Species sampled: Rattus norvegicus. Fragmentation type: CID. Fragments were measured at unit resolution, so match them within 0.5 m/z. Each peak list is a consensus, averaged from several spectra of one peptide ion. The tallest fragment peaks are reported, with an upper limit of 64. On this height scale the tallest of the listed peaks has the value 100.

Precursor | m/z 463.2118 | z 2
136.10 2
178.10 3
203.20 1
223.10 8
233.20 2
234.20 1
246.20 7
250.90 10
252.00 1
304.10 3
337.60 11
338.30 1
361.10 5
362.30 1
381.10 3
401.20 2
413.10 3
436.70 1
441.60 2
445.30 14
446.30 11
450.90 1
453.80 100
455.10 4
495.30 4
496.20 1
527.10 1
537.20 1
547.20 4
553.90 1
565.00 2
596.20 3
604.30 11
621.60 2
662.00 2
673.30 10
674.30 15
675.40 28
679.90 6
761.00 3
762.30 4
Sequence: YSAGWDAR [confident, 99%]
Modified residues: none | Matched intensity: 58% | Bonds covered: 4 of 7 | From protein: 17-beta-hydroxysteroid dehydrogenase type 6 (Hsd17b6, O54753) | Residues: 281-288 | Residues the ladder does not order: G4-D6, A7-R8
Labelled peaks: 453.80 is p-H2O²⁺; 675.40 is y6; 604.30 is y5; 250.90 is b2; 223.10 is a2; 246.20 is y2; 762.30 is y7; 304.10 is b3-H2O